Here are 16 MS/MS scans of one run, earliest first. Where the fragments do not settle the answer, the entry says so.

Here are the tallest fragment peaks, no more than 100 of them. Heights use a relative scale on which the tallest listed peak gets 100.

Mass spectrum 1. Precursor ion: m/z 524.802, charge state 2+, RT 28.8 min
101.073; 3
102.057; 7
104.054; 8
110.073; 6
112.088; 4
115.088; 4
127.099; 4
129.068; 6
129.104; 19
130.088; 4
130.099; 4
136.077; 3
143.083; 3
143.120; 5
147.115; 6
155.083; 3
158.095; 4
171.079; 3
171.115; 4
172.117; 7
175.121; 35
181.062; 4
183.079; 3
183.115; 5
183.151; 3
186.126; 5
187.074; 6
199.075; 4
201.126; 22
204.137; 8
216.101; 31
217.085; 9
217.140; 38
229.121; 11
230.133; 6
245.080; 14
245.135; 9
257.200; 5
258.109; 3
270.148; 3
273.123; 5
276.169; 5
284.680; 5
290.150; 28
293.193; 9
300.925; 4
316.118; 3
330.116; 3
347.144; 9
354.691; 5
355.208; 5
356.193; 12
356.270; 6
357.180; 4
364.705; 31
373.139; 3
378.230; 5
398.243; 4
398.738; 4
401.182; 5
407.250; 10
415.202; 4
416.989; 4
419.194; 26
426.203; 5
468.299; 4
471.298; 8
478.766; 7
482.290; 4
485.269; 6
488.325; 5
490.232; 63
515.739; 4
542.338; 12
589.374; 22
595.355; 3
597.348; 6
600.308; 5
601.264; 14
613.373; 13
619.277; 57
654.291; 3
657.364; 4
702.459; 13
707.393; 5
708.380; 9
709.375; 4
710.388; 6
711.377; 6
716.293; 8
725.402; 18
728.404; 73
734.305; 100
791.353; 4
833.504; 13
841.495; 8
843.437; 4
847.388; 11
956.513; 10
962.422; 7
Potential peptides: unknown
Neutral mass: 1047.589 Da

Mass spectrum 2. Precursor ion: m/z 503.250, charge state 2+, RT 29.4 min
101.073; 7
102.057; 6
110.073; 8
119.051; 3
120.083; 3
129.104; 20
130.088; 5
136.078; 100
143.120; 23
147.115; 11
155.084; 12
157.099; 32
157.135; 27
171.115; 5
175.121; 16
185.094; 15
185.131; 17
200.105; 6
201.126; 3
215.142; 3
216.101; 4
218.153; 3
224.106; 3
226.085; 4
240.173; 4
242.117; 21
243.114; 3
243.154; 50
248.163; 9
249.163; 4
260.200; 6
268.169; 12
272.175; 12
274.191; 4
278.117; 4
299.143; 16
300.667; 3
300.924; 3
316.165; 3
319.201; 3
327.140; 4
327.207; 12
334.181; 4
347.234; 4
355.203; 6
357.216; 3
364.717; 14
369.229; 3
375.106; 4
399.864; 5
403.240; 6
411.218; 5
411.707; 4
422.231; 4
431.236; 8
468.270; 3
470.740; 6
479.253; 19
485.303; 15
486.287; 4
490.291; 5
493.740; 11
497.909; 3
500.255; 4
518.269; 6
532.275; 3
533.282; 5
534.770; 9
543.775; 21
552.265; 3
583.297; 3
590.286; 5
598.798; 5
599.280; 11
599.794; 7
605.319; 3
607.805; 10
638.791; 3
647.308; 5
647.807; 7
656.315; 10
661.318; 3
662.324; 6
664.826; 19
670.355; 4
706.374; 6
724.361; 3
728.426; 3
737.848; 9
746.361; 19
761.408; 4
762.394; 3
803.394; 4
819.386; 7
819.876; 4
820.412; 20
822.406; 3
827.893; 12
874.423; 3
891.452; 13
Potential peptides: {"NEMLWNAK": "likely, 80%"}
Neutral mass: 1004.485 Da
Fragment assignments:
y1: 147.115
y2: 218.153
y7: 891.452
y1-H2O: 129.104
y1-NH3: 130.088
y2-NH3: 201.126
y7-NH3: 874.423
b2-H2O: 226.085
a2: 216.101
imm E: 102.057

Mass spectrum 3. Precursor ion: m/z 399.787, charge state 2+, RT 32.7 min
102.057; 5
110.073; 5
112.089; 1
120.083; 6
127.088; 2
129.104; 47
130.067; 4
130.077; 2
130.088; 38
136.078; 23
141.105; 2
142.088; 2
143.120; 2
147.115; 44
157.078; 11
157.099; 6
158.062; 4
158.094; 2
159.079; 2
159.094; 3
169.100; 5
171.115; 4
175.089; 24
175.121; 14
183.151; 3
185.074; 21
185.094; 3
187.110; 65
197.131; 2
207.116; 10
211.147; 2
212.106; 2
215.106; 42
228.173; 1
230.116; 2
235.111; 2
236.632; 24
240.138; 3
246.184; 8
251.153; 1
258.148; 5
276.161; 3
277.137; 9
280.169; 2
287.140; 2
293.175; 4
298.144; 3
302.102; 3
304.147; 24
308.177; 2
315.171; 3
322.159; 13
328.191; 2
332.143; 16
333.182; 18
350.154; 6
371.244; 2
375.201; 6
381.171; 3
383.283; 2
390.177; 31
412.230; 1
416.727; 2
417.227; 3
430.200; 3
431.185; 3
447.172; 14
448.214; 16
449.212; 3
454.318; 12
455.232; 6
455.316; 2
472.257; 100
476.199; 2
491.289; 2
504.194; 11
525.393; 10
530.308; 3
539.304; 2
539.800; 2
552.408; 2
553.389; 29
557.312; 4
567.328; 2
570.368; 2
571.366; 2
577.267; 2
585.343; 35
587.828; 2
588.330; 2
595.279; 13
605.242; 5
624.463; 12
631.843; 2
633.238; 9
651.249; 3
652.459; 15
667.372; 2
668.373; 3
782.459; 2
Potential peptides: none found
Neutral mass: 797.559 Da

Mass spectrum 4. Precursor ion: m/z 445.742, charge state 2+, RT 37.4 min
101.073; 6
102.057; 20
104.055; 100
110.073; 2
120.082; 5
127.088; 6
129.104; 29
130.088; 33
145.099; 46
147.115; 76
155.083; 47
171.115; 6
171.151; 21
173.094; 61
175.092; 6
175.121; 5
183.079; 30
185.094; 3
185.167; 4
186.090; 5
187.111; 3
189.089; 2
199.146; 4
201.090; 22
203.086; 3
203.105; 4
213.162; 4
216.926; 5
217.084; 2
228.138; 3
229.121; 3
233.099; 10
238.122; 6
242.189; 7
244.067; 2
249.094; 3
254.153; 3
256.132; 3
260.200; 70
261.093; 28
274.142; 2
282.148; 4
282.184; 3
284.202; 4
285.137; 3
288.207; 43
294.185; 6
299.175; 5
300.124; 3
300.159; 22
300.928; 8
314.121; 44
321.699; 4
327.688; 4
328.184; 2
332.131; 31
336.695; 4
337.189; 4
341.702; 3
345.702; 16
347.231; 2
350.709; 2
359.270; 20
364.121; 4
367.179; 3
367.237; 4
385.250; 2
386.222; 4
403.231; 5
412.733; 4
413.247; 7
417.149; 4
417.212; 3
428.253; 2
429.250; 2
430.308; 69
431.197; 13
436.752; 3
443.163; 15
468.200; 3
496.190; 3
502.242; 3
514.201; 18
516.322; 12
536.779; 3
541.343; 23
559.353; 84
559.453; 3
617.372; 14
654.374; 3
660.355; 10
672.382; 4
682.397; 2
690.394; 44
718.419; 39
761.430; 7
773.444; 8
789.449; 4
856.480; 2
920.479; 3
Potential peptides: {"EAMEAVIK": "near certain, 98%"}
Intensity explained: 68%
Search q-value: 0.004
Neutral mass: 889.469 Da
Fragment assignments:
y1: 147.115
y2: 260.200
y3: 359.270
y4: 430.308
y5: 559.353
y6: 690.394
y6^2: 345.702
y7: 761.430
b2: 201.090
b3: 332.131
y1-H2O: 129.104
y1-NH3: 130.088
y2-H2O: 242.189
y5-H2O: 541.343
y6-H2O: 672.382
y6-H2O^2: 336.695
y6-NH3^2: 337.189
b2-H2O: 183.079
b3-H2O: 314.121
b4-H2O: 443.163
b5-H2O: 514.201
a1: 102.057
a2: 173.094
int(AV): 171.115
int(AM-CO): 175.092
int(VI-CO): 185.167
int(AM): 203.086
int(VI): 213.162
int(ME-CO): 233.099
int(ME): 261.093
int(EAV-H2O): 282.148
int(AVI): 284.202
int(EAV): 300.159
int(EAVI): 413.247
imm M: 104.055

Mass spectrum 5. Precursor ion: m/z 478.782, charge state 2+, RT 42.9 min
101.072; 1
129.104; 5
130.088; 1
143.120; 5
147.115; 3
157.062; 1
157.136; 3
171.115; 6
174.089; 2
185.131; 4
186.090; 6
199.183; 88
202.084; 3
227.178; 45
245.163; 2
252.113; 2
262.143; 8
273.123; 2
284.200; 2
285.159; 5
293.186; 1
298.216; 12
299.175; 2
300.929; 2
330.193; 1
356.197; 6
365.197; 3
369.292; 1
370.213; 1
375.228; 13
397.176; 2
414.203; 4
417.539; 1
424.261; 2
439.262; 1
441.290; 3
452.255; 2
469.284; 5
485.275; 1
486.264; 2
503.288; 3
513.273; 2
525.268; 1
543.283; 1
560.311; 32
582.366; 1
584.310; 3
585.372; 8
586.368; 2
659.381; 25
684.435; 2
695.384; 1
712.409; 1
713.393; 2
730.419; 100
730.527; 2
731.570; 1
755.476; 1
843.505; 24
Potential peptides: {"NSAVPLLDK": "very likely, 85%"}
Intensity explained: 11%
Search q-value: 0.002
Neutral mass: 955.549 Da
Fragment assignments:
y1: 147.115
y2: 262.143
y3: 375.228
y5: 585.372
y5^2: 293.186
y6: 684.435
y7: 755.476
b2: 202.084
b3: 273.123
y1-H2O: 129.104
y1-NH3: 130.088
a2: 174.089
Looks chimeric with: ILAVGQLDK (2+, m/z 478.80): b2 227.178, b3 298.216, y4 503.288, y5 560.311, b6 582.366, y6 659.381, y7 730.419, y8 843.505

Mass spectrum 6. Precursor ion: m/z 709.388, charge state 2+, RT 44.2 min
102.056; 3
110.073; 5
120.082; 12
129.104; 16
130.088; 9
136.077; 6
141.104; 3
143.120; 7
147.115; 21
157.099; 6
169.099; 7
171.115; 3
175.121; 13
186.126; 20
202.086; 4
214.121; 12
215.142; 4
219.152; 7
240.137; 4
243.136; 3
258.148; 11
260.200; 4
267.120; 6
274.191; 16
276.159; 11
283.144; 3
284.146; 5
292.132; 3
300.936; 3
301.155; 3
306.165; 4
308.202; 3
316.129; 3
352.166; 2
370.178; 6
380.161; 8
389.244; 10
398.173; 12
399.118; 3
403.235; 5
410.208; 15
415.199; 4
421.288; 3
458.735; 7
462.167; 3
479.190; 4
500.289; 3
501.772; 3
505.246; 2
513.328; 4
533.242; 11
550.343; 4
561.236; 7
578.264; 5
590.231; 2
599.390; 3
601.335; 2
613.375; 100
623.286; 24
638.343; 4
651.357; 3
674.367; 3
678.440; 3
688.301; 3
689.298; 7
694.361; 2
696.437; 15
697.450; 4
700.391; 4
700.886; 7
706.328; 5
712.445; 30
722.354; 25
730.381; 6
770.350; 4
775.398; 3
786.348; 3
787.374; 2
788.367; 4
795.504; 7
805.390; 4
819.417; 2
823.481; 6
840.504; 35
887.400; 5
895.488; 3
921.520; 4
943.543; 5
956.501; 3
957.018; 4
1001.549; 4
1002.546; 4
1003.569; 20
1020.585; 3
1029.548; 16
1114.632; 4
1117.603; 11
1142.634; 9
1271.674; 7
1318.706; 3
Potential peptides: no peptide assigned
Neutral mass: 1416.761 Da

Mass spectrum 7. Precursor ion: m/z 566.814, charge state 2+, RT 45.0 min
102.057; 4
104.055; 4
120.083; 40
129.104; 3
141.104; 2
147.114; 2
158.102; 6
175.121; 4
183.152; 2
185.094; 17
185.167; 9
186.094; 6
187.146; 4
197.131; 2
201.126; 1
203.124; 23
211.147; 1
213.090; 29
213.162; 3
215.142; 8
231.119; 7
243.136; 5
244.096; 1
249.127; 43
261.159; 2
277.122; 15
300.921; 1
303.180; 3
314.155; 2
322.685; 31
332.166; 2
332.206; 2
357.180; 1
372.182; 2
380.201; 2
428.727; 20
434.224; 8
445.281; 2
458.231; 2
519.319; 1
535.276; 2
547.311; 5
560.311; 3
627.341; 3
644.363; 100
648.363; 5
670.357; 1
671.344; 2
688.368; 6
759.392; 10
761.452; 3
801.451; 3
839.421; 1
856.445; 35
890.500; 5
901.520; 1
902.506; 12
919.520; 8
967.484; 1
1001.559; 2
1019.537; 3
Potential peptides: {"MVTIQDIANK": "very likely, 90%"}
Intensity explained: 14%
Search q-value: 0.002
Neutral mass: 1131.613 Da
Fragment assignments:
y1: 147.114
y2: 261.159
y4: 445.281
y5: 560.311
y6: 688.368
y7: 801.451
y8: 902.506
b2: 231.119
b3: 332.166
y1-H2O: 129.104
y6-H2O: 670.357
y6-NH3: 671.344
b3-H2O: 314.155
a2: 203.124
imm M: 104.055
Looks chimeric with: FEPDPLMQR (2+, m/z 566.78): y1 175.121, b2 277.122, y2 303.180, y3 434.224, y4 547.311, y5 644.363, y6 759.392, y7 856.445

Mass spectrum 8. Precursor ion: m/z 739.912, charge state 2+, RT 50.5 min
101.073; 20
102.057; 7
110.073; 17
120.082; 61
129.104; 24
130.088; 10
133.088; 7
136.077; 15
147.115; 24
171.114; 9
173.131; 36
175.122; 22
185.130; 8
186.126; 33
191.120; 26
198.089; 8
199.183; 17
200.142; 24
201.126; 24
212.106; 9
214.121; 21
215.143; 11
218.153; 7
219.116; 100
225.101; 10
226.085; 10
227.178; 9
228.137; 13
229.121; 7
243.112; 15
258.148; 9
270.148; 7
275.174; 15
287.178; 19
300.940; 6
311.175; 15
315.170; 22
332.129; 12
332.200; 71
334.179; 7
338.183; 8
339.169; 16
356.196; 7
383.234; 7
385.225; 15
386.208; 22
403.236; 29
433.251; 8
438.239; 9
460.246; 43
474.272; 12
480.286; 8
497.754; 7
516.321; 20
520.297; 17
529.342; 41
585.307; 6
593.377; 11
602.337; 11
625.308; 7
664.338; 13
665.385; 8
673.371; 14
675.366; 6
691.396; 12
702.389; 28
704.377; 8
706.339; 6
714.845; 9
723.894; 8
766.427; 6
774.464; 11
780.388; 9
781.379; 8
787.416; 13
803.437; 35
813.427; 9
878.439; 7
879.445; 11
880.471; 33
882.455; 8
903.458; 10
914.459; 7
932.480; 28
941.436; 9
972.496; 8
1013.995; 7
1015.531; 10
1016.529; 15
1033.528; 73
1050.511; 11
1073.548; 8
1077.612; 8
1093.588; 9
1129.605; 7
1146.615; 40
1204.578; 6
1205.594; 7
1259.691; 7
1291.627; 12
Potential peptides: no reliable match
Neutral mass: 1477.809 Da

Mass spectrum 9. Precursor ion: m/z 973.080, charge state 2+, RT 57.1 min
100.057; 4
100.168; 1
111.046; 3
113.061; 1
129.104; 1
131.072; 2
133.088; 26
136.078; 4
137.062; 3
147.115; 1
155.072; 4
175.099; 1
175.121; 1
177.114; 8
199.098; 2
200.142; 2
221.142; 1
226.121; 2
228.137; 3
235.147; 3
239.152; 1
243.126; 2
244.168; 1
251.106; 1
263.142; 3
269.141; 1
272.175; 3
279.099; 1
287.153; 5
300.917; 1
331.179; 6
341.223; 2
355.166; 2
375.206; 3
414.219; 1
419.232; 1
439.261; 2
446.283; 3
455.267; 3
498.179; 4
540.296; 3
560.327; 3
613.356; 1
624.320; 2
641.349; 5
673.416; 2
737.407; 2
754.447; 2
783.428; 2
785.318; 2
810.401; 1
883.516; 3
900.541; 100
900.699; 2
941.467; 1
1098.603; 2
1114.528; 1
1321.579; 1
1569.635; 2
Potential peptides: no reliable match
Neutral mass: 1944.145 Da

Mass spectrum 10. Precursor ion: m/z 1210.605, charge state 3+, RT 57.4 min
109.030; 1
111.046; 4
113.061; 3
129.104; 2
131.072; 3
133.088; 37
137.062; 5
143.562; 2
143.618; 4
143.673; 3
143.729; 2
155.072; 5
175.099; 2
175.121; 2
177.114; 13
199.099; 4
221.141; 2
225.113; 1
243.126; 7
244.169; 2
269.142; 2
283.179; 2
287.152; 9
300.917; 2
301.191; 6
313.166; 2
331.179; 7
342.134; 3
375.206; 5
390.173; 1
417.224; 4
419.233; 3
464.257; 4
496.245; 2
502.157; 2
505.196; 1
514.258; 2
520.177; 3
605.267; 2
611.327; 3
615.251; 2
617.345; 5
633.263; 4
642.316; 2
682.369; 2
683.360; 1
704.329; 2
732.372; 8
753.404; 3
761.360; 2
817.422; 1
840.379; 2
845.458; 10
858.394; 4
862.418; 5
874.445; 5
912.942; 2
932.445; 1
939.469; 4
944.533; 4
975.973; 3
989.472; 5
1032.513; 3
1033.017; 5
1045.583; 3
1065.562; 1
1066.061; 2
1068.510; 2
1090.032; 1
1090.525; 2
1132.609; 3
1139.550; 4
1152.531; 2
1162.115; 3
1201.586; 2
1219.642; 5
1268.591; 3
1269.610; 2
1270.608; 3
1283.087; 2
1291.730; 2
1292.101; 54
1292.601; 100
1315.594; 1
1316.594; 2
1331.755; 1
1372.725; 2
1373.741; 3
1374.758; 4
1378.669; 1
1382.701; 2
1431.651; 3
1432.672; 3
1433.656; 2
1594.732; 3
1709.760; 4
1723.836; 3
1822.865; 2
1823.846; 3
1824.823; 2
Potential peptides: no confident match
Neutral mass: 3628.793 Da

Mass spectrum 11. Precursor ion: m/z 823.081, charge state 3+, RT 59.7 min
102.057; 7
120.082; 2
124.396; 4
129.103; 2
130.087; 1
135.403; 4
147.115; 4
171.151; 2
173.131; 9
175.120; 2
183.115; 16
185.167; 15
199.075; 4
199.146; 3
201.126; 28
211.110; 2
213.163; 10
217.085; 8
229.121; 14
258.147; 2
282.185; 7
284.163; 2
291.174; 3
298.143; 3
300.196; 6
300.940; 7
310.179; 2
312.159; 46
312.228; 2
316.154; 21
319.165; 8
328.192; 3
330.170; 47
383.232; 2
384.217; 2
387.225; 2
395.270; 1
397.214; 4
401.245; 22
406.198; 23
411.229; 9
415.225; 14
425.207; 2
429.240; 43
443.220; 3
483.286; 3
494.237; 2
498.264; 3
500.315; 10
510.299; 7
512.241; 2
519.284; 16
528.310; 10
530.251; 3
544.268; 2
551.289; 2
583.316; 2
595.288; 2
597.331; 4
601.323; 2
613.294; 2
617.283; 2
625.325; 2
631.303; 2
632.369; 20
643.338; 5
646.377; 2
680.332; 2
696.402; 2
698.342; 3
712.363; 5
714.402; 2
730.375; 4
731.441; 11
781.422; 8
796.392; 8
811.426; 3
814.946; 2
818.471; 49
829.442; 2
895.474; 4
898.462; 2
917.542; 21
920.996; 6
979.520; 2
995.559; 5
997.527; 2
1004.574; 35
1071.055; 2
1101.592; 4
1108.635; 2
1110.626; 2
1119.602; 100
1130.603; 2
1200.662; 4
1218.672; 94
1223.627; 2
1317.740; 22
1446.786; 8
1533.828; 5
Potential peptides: no peptide assigned
Neutral mass: 2466.221 Da

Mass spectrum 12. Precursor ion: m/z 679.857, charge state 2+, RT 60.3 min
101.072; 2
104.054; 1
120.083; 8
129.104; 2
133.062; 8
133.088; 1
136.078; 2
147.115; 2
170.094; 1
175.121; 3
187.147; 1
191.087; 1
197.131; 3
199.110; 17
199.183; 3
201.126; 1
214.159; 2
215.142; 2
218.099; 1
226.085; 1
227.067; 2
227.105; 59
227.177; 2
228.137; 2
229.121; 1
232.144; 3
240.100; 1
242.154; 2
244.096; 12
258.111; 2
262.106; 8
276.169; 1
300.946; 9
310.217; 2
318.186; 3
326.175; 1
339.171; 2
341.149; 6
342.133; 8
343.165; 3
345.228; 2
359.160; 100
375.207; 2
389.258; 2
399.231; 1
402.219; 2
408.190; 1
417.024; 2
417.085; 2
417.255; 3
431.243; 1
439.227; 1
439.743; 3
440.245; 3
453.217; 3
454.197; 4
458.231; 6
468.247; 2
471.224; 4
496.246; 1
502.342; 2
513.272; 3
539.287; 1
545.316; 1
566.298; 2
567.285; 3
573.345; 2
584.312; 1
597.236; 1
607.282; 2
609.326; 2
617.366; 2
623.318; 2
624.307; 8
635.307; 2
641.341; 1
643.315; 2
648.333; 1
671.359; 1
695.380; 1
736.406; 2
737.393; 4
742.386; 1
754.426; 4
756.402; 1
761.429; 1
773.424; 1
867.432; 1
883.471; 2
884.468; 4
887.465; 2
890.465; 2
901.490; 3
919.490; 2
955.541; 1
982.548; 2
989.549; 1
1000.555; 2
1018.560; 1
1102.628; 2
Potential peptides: {"QLNDLGLFVPEN": "very likely, 90%"}
Intensity explained: 74%
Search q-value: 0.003
Neutral mass: 1357.699 Da
Fragment assignments:
y1: 133.062
y2: 262.106
y3: 359.160
y4: 458.231
b2: 242.154
b4: 471.224
b5: 584.312
b6: 641.341
b7: 754.426
b8: 901.490
b9: 1000.555
y2-H2O: 244.096
y3-H2O: 341.149
y3-NH3: 342.133
b3-NH3: 339.171
b4-H2O: 453.217
b4-NH3: 454.197
b5-H2O: 566.298
b5-NH3: 567.285
b6-H2O: 623.318
b6-NH3: 624.307
b7-H2O: 736.406
b7-NH3: 737.393
b8-H2O: 883.471
b8-NH3: 884.468
b9-H2O: 982.548
a1: 101.072
a2: 214.159
int(VP): 197.131
int(PE-CO): 199.110
int(DL-CO): 201.126
int(PE): 227.105
int(LN): 228.137
int(DL): 229.121
int(GLF): 318.186
int(VPE): 326.175
int(LND): 343.165
int(DLGL): 399.231
int(GLFV): 417.255
imm F: 120.083

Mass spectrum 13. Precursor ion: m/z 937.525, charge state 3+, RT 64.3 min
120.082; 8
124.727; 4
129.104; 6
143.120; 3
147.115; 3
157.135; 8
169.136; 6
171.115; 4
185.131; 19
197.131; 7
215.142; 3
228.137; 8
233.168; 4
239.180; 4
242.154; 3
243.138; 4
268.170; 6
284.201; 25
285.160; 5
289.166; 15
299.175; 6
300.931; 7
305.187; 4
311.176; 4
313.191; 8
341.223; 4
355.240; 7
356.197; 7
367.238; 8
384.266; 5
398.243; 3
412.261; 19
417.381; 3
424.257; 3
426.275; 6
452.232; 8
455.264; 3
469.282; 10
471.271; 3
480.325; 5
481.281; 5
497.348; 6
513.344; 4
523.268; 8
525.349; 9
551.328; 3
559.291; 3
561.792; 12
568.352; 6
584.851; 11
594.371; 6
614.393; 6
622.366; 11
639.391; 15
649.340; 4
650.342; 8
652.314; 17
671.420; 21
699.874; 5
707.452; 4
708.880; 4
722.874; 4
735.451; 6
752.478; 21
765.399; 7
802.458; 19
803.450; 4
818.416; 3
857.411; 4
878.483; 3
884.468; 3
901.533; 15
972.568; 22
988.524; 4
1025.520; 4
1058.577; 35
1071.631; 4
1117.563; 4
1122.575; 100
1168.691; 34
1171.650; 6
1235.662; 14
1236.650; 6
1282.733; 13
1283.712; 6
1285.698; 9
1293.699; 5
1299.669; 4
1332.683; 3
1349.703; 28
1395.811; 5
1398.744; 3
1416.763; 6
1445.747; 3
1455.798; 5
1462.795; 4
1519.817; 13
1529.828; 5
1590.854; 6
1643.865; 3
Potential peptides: not identified
Neutral mass: 2809.553 Da

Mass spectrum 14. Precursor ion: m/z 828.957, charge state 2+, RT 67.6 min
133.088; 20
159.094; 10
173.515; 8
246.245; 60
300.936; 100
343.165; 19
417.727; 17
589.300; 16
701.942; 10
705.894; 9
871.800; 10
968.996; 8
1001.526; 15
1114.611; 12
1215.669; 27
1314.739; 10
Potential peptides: not identified
Neutral mass: 1655.899 Da

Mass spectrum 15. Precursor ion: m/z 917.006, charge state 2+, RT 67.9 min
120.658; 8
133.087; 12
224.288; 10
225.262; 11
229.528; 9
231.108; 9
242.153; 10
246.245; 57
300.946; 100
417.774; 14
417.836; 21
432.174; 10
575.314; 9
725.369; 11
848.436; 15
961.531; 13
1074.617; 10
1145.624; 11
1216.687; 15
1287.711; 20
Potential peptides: no peptide assigned
Neutral mass: 1831.997 Da

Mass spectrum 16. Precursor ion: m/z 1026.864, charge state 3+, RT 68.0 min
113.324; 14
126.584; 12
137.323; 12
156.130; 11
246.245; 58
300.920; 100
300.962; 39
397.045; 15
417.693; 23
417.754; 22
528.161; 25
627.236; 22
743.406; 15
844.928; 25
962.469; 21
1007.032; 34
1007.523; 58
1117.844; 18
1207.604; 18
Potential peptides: no confident match
Neutral mass: 3077.570 Da

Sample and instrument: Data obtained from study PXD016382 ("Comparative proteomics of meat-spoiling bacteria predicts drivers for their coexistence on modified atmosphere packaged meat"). Sample details: material: bacterial cells; medium: meat simulation medium; time: exponential growth phase. Digestion was done with trypsin. Spectra from Q Exactive HF-X, fragmentation method HCD.